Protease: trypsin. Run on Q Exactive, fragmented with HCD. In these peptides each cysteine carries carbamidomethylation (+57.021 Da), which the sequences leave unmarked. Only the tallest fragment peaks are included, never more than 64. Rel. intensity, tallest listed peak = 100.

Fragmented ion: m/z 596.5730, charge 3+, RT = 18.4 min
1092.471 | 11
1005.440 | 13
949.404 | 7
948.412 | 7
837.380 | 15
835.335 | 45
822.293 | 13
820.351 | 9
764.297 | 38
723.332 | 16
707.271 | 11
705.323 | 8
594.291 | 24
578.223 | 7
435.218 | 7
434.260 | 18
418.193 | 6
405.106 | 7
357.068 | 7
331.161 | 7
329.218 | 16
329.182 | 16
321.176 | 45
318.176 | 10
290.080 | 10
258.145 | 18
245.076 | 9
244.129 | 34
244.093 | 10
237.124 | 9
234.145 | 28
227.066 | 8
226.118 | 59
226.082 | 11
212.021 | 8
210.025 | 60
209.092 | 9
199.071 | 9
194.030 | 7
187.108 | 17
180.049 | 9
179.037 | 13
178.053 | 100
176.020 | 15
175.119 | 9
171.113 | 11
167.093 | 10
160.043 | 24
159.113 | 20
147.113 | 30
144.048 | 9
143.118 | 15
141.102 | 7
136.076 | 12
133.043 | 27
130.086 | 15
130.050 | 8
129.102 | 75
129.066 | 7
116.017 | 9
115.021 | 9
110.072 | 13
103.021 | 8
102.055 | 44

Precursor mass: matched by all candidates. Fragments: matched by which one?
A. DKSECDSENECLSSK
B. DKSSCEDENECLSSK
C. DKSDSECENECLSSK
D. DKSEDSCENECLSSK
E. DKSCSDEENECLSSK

It is B, DKSSCEDENECLSSK.

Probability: 0.99
Fragment annotation:
mz,ion
147.113,y1
234.145,y2
321.176,y3
434.260,y4
594.291,y5
723.332,y6
837.380,y7
244.129,b2
331.161,b3
418.193,b4
578.223,b5
707.271,b6
822.293,b7
129.102,y1-H2O
130.086,y1-NH3
705.323,y6-H2O
820.351,y7-NH3
948.412,y8-H2O
226.118,b2-H2O
405.106,int. CED
102.055,Imm-E
133.043,Imm-C(cam)
Likely co-fragmented peptide: VSGLAGNCDGNK [z=2] - b2 187.108, y3 318.176, y7 764.297, y8 835.335, y10 1005.440, y11 1092.471